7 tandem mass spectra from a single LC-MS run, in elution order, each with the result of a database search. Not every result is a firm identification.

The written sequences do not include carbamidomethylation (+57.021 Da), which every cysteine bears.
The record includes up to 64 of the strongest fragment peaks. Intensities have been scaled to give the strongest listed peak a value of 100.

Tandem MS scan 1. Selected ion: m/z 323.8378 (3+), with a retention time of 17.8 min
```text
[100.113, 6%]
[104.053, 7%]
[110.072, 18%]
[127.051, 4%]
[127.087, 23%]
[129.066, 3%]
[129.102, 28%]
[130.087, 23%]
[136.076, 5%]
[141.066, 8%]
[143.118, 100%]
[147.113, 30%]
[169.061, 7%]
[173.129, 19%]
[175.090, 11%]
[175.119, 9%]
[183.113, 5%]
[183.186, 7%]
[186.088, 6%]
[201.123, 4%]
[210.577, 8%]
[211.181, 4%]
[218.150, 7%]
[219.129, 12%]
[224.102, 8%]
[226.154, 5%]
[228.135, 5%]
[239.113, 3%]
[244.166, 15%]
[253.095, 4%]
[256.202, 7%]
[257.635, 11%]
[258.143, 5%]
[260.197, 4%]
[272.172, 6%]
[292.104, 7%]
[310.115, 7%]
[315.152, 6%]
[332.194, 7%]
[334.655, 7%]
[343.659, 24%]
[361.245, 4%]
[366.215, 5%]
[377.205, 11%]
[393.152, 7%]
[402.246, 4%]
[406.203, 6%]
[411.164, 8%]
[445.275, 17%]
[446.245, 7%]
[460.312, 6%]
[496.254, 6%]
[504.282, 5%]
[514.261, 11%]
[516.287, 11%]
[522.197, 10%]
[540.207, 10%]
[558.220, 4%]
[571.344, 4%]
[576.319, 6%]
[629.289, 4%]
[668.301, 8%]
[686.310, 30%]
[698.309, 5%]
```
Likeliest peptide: unknown

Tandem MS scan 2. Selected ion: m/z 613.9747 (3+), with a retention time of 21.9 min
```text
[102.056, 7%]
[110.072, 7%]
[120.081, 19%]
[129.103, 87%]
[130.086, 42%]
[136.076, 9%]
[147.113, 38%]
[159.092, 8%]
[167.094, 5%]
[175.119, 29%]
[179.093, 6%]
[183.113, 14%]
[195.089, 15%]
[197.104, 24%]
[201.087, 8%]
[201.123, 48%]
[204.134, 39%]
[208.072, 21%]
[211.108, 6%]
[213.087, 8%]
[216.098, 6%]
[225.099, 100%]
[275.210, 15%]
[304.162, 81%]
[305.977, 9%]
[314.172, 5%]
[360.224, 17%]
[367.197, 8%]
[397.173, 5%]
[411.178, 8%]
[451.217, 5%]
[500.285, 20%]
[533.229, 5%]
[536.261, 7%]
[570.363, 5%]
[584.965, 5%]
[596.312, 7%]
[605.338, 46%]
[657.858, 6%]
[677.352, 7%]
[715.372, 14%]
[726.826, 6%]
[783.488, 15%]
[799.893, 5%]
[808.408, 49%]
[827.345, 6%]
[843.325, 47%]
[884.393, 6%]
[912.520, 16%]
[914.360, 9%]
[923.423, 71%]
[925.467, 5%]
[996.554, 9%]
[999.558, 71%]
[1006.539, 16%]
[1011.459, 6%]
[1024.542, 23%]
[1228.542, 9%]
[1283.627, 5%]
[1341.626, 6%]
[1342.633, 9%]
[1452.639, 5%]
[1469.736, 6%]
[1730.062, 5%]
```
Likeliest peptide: SHWDGNNINREELKK, 90%
Peaks accounted for:
102.056 E immonium
110.072 H immonium
129.103 y1-H2O
130.086 y1-NH3
147.113 y1
159.092 W immonium
197.104 a2
225.099 b2
275.210 y2
411.178 b3
584.965 y14^3
657.858 y11^2
715.372 y12^2
726.826 b12^2
799.893 y13-NH3^2
808.408 y13^2
1452.639 b12

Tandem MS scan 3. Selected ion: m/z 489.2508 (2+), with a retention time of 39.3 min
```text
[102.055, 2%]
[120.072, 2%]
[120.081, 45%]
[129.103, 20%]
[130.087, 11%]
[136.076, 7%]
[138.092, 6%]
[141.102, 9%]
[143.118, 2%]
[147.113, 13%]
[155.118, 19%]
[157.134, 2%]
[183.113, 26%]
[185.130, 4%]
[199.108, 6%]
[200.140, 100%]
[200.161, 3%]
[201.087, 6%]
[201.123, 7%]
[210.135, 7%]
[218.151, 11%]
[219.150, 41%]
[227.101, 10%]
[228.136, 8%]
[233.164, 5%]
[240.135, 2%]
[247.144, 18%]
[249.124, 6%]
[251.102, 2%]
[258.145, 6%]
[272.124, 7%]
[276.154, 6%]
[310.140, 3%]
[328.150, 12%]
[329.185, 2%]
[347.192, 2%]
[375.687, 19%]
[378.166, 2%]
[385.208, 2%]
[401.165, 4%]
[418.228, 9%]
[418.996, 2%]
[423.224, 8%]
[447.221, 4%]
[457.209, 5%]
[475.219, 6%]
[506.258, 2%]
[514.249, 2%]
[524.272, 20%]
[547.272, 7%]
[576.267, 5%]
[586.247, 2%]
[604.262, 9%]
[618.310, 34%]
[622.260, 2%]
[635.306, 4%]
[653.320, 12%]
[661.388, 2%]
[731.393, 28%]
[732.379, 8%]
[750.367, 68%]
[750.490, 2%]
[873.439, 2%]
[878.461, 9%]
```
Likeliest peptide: NLPETFEK, 98%
Peaks accounted for:
102.055 E immonium
120.081 F immonium
129.103 y1-H2O
130.087 y1-NH3
147.113 y1
199.108 internal PE-CO
200.140 a2
227.101 internal PE
228.136 b2
249.124 internal TF
258.145 y2-H2O
276.154 y2
310.140 internal PET-H2O
328.150 internal PET
375.687 y6^2
378.166 internal ETF
423.224 y3
475.219 internal PETF
506.258 y4-H2O
524.272 y4
604.262 internal PETFE
635.306 y5-H2O
653.320 y5
750.367 y6

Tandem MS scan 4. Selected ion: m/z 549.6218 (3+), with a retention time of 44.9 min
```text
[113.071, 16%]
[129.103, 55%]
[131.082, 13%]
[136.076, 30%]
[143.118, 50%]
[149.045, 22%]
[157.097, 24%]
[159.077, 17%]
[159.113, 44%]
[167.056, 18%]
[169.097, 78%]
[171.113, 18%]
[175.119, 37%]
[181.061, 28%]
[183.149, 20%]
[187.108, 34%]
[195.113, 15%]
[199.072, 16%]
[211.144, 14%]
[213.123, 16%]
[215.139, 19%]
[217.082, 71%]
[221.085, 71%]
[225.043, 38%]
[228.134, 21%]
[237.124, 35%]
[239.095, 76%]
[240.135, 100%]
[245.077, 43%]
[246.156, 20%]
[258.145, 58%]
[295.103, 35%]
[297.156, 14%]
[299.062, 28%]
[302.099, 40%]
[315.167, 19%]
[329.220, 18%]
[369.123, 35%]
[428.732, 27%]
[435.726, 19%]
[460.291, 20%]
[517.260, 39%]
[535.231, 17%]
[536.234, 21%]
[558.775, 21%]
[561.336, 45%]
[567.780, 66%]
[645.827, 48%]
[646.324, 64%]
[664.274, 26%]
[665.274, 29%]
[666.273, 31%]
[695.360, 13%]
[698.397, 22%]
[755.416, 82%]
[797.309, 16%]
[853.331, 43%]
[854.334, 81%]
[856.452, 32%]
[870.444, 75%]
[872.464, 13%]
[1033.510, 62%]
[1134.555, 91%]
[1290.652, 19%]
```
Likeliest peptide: unidentified

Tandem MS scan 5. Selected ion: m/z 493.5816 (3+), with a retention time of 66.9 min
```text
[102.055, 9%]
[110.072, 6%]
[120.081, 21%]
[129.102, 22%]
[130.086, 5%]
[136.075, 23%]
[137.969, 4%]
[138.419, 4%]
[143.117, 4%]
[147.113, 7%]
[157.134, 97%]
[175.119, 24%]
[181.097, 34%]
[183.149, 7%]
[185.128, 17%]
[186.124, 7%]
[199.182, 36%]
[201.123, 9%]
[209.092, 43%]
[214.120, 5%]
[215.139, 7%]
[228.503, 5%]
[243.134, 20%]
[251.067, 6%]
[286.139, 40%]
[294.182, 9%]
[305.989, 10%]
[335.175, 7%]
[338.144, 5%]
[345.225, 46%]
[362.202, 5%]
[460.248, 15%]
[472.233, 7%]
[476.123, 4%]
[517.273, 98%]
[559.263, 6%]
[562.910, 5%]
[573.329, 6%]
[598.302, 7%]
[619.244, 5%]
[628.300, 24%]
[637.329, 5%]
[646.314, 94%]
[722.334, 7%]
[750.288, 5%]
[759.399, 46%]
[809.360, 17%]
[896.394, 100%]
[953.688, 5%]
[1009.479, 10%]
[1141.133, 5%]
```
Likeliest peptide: ALGDLISSYSHGMK, 99%
Peaks accounted for:
110.072 H immonium
129.102 y1-H2O
130.086 y1-NH3
136.075 Y immonium
147.113 y1
157.134 a2
185.128 b2
286.139 internal LGD
335.175 y3
472.233 y4
559.263 y5
722.334 y6
809.360 y7
896.394 y8
1009.479 y9

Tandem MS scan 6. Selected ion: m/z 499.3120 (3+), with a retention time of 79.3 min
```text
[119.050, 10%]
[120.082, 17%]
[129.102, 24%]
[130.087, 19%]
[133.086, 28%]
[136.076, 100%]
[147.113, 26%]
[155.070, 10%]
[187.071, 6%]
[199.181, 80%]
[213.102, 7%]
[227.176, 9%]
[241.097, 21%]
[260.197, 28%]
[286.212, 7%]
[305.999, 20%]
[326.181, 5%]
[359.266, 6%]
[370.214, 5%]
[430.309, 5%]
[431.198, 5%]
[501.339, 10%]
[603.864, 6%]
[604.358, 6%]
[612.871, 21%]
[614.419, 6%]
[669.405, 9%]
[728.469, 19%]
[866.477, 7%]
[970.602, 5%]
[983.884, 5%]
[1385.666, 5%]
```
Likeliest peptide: no confident match

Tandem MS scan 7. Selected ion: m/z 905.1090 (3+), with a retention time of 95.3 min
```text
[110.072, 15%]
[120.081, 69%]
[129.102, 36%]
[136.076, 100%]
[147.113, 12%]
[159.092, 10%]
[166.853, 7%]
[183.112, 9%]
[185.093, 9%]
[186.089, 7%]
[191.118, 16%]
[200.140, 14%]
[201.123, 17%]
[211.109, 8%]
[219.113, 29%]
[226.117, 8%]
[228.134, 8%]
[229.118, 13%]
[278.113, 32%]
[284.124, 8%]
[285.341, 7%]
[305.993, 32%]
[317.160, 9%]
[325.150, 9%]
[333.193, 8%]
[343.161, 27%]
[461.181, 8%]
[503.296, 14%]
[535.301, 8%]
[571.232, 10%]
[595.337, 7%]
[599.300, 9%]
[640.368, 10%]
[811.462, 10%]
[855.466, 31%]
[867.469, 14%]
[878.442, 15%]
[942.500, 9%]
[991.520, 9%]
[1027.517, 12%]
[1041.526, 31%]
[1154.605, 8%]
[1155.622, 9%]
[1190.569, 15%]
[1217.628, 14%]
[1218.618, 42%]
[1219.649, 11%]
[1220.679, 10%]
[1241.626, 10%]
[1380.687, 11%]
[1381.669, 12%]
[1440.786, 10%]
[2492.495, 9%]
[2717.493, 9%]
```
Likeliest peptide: FALNDDDKVISAYAYCNLHGLWK, 90%
Peaks accounted for:
110.072 H immonium
120.081 F immonium
129.102 y1-H2O
136.076 Y immonium
147.113 y1
159.092 W immonium
183.112 internal IS-H2O
191.118 a2
200.140 internal LN-CO
201.123 internal IS
219.113 b2
228.134 internal LN
333.193 y2
343.161 internal LND
503.296 y4
640.368 y5
867.469 y7
1027.517 y8
1190.569 y9
1218.618 b11

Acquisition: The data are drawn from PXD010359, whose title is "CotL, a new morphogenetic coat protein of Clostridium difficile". Taxon: Clostridioides difficile 630. Experimental condition: strain: 630; material: spores; extract: total spore proteins, urea 8 M. Digestion: trypsin. Spectra from Q Exactive HF, fragmentation method HCD.